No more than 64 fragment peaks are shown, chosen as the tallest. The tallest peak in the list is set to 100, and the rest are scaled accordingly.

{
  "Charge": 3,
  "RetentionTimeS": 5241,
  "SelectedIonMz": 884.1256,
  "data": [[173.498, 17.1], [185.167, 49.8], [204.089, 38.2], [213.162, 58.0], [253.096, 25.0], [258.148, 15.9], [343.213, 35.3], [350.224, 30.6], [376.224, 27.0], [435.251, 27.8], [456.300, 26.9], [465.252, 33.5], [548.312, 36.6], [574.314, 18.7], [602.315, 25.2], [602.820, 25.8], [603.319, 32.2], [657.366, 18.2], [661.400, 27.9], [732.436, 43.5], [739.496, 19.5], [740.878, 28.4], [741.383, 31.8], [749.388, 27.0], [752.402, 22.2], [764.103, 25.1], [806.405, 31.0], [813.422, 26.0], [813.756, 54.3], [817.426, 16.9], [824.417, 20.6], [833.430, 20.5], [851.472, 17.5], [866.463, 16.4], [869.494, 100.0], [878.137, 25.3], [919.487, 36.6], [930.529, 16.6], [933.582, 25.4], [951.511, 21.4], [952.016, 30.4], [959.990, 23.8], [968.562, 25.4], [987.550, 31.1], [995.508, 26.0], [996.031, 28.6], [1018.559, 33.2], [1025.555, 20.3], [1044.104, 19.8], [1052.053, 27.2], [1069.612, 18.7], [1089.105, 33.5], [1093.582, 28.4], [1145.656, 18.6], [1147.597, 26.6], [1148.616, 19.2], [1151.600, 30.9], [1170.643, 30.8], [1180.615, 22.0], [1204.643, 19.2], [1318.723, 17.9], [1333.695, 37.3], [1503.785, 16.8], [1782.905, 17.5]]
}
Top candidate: VIHDHFGIVEGLM[Dioxidation]TTVHAITATQK, 90%
Molecular formula: C117H188N32O36S; Precursor error: -1.3 ppm; Intensity explained: 66%; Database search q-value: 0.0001
Peak labels:
m/z 376.224: y3+
m/z 548.312: y5+
m/z 661.400: y6+
m/z 732.436: y7+
m/z 869.494: y8+
m/z 435.251: y8++
m/z 968.562: y9+
m/z 1069.612: y10+
m/z 1333.695: y12+
m/z 1503.785: y14+
m/z 752.402: y14++
m/z 866.463: y16++
m/z 951.511: y18++
m/z 1093.582: y20++
m/z 813.422: y22+++
m/z 213.162: b2+
m/z 350.224: b3+
m/z 465.252: b4+
m/z 602.315: b5+
m/z 749.388: b6+
m/z 806.405: b7+
m/z 919.487: b8+
m/z 1018.559: b9+
m/z 1147.597: b10+
m/z 602.820: b11++
m/z 740.878: b13++
m/z 959.990: b17++
m/z 995.508: b18++
m/z 1052.053: b19++
m/z 258.148: y2-NH3+
m/z 185.167: a2+
m/z 574.314: a5+
m/z 878.137: precursor-H2O+++
m/z 253.096: int HD
m/z 603.319: b11++ iso1
m/z 741.383: b13++ iso1
m/z 813.756: y22+++ iso1
m/z 952.016: y18++ iso1

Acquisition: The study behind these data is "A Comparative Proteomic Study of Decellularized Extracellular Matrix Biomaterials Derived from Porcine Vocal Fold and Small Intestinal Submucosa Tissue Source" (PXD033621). Origin (species): Sus scrofa. Experimental condition: material: small intestinal submucosa; treatment: decellularized (commercial). The digest was prepared with trypsin. Run on Orbitrap Fusion.